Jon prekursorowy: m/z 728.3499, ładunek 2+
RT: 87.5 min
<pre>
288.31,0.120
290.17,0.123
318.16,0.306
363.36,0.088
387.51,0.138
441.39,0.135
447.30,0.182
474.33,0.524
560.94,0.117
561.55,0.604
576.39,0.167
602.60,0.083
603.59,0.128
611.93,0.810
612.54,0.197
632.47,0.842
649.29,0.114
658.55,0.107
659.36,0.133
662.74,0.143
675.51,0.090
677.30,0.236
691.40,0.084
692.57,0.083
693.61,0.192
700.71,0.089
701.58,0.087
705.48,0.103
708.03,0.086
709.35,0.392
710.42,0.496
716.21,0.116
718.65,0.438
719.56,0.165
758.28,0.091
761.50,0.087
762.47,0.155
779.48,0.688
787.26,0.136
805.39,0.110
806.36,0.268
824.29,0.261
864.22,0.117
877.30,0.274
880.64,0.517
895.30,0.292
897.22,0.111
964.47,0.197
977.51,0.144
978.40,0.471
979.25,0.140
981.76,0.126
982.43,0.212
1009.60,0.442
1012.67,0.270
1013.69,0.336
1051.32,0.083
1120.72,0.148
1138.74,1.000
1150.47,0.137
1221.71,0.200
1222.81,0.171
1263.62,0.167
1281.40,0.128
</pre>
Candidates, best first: {"MWEETFASSVIR": 0.99}
Chemical formula: C65H98N16O20S
Monoisotopic mass: 1454.6864 Da
Precursor mass error: -0.8 ppm
Matched intensity: 53%
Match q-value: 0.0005
Residues the ladder does not order: M1-W2, S9-V10, I11-R12
Matched peaks: {"288.31": "y(2)", "290.17": "a(2)", "318.16": "b(2)", "447.30": "b(3)", "474.33": "y(4)", "561.55": "y(5)", "576.39": "b(4)", "632.47": "y(6)", "649.29": "a(5)", "659.36": "b(5)-H2O", "677.30": "b(5)", "761.50": "y(7)-H2O", "762.47": "y(7)-NH3", "779.48": "y(7)", "806.36": "b(6)-H2O", "824.29": "b(6)", "877.30": "b(7)-H2O", "880.64": "y(8)", "895.30": "b(7)", "964.47": "b(8)-H2O", "982.43": "b(8)", "1009.60": "y(9)", "1138.74": "y(10)", "1150.47": "b(10)-H2O", "1263.62": "b(11)-H2O"}

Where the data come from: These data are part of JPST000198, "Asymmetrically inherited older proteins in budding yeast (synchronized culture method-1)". Biological source: Saccharomyces cerevisiae. The study looks for older proteins that are asymmetrically kept by budding yeast mother cells during division. Cells were synchronized in G1 with alpha-factor mating pheromone, then grown through one cycle while newly made proteins were labelled with a stable isotope amino acid. Mother and daughter cells were then separated and analysed in three datasets, each split into fractions. The proteins had been digested by trypsin. MS used: LTQ Orbitrap. Expect fragment mass errors of up to 0.5 m/z.